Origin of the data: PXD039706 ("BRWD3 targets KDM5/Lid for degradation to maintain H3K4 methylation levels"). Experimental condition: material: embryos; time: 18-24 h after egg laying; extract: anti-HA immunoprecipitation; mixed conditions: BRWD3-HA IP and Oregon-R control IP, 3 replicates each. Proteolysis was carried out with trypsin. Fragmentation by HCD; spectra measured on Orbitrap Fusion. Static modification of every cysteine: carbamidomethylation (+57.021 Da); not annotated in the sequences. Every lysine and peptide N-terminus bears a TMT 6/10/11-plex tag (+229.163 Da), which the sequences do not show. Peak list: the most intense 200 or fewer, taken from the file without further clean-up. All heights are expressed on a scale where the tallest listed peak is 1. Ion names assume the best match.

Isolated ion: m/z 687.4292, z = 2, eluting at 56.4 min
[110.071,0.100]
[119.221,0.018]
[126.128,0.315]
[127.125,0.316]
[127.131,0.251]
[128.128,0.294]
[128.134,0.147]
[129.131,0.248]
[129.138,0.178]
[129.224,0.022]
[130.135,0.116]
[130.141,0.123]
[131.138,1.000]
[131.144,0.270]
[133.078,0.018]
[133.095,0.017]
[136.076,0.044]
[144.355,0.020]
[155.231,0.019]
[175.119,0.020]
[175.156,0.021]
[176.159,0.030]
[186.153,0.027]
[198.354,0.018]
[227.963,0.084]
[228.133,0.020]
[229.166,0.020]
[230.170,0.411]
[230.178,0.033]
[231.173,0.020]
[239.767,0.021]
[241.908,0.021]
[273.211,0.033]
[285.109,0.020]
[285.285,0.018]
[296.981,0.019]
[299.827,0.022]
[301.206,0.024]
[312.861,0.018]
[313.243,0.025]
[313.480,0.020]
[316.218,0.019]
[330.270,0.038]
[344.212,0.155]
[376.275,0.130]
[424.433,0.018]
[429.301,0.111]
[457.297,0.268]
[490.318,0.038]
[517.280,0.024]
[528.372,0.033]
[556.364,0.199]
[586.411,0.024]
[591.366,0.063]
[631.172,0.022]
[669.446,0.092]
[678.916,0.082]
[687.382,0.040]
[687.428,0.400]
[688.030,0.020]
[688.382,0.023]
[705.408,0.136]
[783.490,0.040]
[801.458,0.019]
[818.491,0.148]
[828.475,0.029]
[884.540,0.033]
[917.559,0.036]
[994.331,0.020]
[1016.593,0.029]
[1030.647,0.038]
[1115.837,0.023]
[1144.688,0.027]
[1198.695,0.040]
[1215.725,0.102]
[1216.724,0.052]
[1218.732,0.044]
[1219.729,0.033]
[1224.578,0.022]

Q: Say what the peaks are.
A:
mz,ion
126.13,reporter
127.13,reporter
127.13,reporter
128.13,reporter
128.13,reporter
129.13,reporter
129.14,reporter
130.14,reporter
130.14,reporter
131.14,reporter
131.14,reporter
228.13,int(IN)
230.17,cleaved tag
231.17,cleaved tag isotope
316.22,a1
344.21,b1
376.28,y1
429.30,a2
457.30,b2
490.32,y2
528.37,a3
556.36,b3
591.37,y3
669.45,b4
678.92,p-NH3^2+
687.43,p^2+
705.41,y4
783.49,b5
801.46,y5-NH3
818.49,y5
884.54,b6
917.56,y6
1030.65,y7

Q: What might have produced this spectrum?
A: NLVINTNK
Posterior probability: 99%